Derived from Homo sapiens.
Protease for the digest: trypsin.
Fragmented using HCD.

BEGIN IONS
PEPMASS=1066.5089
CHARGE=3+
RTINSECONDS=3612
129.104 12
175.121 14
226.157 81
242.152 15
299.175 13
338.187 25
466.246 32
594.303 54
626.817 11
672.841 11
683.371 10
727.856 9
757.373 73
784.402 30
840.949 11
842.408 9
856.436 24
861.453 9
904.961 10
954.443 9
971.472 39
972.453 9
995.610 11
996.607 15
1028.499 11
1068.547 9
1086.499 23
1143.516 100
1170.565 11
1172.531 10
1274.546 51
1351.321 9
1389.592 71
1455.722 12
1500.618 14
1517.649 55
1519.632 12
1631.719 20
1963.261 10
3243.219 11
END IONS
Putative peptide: SDPKPGVMTQEVGQLLQDMGDDVYQQYR - very high, 99%
Chemical formula: C136H213N37O48S2
Species: Homo sapiens
Residues the ladder does not order: S1-E11, V12-Q14
What each peak is: 1143.516 -> y9; 226.157 -> int. PK; 757.373 -> y5; 1389.592 -> y11; 1517.649 -> y12; 594.303 -> y4; 1274.546 -> y10; 971.472 -> y7; 466.246 -> y3; 784.402 -> b15++; 338.187 -> y2; 856.436 -> y6; 1086.499 -> y8; 242.152 -> int. QL; 175.121 -> y1; 1500.618 -> y12-NH3; 299.175 -> int. GQL; 840.949 -> b16++; 1170.565 -> b11; 904.961 -> b17++; 727.856 -> b14++; 954.443 -> y7-NH3